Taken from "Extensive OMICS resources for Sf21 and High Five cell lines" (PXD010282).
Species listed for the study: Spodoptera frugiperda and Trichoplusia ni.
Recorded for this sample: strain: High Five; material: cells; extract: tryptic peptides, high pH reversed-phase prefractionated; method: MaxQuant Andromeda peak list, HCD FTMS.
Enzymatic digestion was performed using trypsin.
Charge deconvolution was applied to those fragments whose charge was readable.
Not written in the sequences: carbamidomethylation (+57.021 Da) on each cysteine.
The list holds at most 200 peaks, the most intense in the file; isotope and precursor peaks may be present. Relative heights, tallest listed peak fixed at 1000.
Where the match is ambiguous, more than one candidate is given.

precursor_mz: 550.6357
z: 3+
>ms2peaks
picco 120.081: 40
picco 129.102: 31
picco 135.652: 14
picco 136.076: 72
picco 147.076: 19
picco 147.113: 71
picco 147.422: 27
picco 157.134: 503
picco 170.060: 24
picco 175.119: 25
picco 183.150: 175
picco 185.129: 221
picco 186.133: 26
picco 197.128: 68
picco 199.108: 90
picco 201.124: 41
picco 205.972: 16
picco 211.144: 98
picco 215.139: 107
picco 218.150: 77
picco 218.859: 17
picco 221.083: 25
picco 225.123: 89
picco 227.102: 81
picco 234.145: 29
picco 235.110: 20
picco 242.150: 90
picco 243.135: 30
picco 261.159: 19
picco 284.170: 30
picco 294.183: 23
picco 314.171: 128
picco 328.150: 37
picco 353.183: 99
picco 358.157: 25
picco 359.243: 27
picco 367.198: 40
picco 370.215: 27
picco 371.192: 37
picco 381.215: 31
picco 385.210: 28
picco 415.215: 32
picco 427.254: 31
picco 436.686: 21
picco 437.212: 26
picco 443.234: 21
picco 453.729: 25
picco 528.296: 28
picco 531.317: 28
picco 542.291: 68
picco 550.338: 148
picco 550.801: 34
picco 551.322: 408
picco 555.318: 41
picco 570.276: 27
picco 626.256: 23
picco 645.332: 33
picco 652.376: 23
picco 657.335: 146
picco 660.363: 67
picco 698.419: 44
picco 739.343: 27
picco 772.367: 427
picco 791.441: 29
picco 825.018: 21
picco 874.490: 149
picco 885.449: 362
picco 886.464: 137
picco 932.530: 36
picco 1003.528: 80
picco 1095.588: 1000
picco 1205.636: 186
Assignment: AIELQPILN[Deamidated]ELMHK [0.99]
Modified residues: deamidation on N9; Monoisotopic mass: 1648.8858 Da; Error: -0.3 ppm; Matched intensity: 64%; From protein: Glutathione synthetase (LOC113494305, A0A7E5VJC9); Organism: Trichoplusia ni; Precursor neutral mass: 1648.885 Da
Annotation: 129.102 [y1-18]; 147.113 [y1]; 157.134 [a2]; 183.150 [int PI-28]; 185.129 [b2]; 186.133 [b2+i]; 211.144 [int PI]; 215.139 [int IE-28]; 225.123 [int IE-18]; 242.150 [int LQ]; 243.135 [int IE]; 284.170 [y2]; 314.171 [b3]; 353.183 [int ELQ-18]; 371.192 [int ELQ]; 415.215 [y3]; 427.254 [b4]; 443.234 [y7^2]; 528.296 [y4]; 555.318 [b5]; 652.376 [b6]; 657.335 [y5]; 660.363 [y11-17^2]; 772.367 [y6]; 885.449 [y7]; 1095.588 [y9]; 1205.636 [y10-18]